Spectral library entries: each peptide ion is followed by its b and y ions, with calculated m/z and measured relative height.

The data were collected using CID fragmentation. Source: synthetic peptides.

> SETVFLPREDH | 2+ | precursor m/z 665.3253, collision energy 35
217.082 54 = b2
271.104 42 = y2
318.130 108 = b3
327.154 11 = y5²⁺
383.696 12 = y6²⁺
400.146 49 = y3
417.198 69 = b4
457.230 101 = y7²⁺
506.764 104 = y8²⁺
530.277 18 = b9²⁺
556.247 38 = y4
557.288 482 = y9²⁺
564.266 83 = b5
587.791 9 = b10²⁺
621.809 18 = y10²⁺
653.300 999 = y5
677.350 26 = b6
766.384 497 = y6
774.403 9 = b7
913.453 815 = y7
930.504 21 = b8
1012.521 112 = y8
1059.547 77 = b9
1113.569 58 = y9
1174.574 164 = b10

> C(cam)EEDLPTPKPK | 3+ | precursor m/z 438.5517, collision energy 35
147.113 50 = y1
235.160 105 = y4²⁺
244.166 96 = y2
290.081 240 = b2
334.211 322 = y6²⁺
390.753 703 = y7²⁺
448.266 71 = y8²⁺
469.313 704 = y4
512.787 248 = y9²⁺
534.150 999 = b4
570.361 210 = y5
577.309 76 = y10²⁺
584.271 280 = b10²⁺
647.234 462 = b5
667.414 180 = y6
744.287 29 = b6
780.498 7 = y7
845.335 18 = b7
895.525 1 = y8
942.387 1 = b8
1070.482 2 = b9

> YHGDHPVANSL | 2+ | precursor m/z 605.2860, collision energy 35
219.134 77 = y2
301.130 562 = b2
305.622 1 = b5²⁺
333.177 62 = y3
354.148 13 = b6²⁺
358.151 29 = b3
369.201 46 = y7²⁺
404.214 145 = y4
439.201 91 = b8²⁺
455.225 27 = y9²⁺
473.178 94 = b4
496.223 586 = b9²⁺
503.282 20 = y5
523.754 252 = y10²⁺
539.739 999 = b10²⁺
600.335 5 = y6
610.237 113 = b5
707.290 22 = b6
737.394 70 = y7
806.358 490 = b7
852.421 16 = y8
877.395 293 = b8
909.442 629 = y9
991.438 131 = b9
1046.501 6 = y10
1078.470 12 = b10

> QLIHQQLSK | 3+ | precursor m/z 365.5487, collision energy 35
147.113 27 = y1
234.145 167 = y2
238.147 45 = y4²⁺
242.150 113 = b2
302.177 331 = y5²⁺
347.229 260 = y3
355.234 66 = b3
370.706 887 = y6²⁺
427.248 999 = y7²⁺
474.767 140 = b8²⁺
475.287 181 = y4
483.790 50 = y8²⁺
492.293 42 = b4
603.346 91 = y5
620.352 41 = b5

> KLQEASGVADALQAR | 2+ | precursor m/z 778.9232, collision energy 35
242.186 67 = b2
246.156 45 = y2
370.245 101 = b3
374.215 125 = y3
407.227 15 = b8²⁺
422.238 326 = y8²⁺
487.299 121 = y4
494.265 18 = y10²⁺
499.287 75 = b4
500.259 90 = b10²⁺
558.336 979 = y5
570.325 216 = b5
592.320 65 = b12²⁺
594.304 97 = y12²⁺
656.349 56 = b13²⁺
657.357 157 = b6
658.334 150 = y13²⁺
673.363 417 = y6
714.378 611 = b7
744.400 791 = y7
813.446 269 = b8
843.468 209 = y8
884.484 159 = b9
900.490 805 = y9
987.522 999 = y10
999.511 544 = b10
1058.559 841 = y11
1070.548 80 = b11
1183.632 252 = b12
1187.601 602 = y12
1311.690 85 = b13
1315.660 282 = y13
1382.727 107 = b14
1428.744 218 = y14

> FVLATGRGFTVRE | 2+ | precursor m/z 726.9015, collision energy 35
247.144 190 = b2
304.162 45 = y2
354.687 1 = y6²⁺
360.228 113 = b3
373.221 5 = b7²⁺
403.230 80 = y3
431.265 41 = b4
432.738 26 = y7²⁺
461.249 43 = y8²⁺
475.266 6 = b9²⁺
504.278 99 = y4
511.773 31 = y9²⁺
525.790 9 = b10²⁺
532.313 24 = b5
547.291 56 = y10²⁺
575.324 7 = b11²⁺
589.334 19 = b6
603.833 136 = y11²⁺
651.346 46 = y5
653.367 999 = y12²⁺
653.375 999 = b12²⁺
708.367 492 = y6
745.436 166 = b7
802.457 48 = b8
864.469 9 = y7
921.490 62 = y8
949.525 104 = b9
1022.538 40 = y9
1050.573 123 = b10
1093.575 20 = y10
1149.641 210 = b11
1206.659 17 = y11
1305.727 3 = y12
1305.743 3 = b12

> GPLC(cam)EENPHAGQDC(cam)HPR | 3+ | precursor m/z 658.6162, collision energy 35
205.119 1 = y3²⁺
268.166 42 = b3
272.172 33 = y2
285.134 23 = y4²⁺
409.231 18 = y3
428.196 58 = b4
435.188 17 = y7²⁺
470.706 49 = y8²⁺
517.722 50 = b9²⁺
539.236 125 = y9²⁺
553.240 162 = b10²⁺
557.239 56 = b5
569.261 166 = y4
581.751 22 = b11²⁺
587.762 283 = y10²⁺
644.784 140 = y11²⁺
684.288 28 = y5
686.281 27 = b6
703.294 51 = b13²⁺
709.305 234 = y12²⁺
773.826 459 = y13²⁺
783.309 35 = b14²⁺
800.324 32 = b7
812.347 24 = y6
851.839 60 = b15²⁺
853.842 999 = y14²⁺
869.368 99 = y7
897.377 15 = b8
900.365 13 = b16²⁺
910.384 394 = y15²⁺
940.405 101 = y8
958.910 10 = y16²⁺
1034.436 15 = b9
1077.464 6 = y9
1105.473 53 = b10
1162.495 1 = b11
1174.517 20 = y10
1288.560 1 = y11
1405.580 1 = b13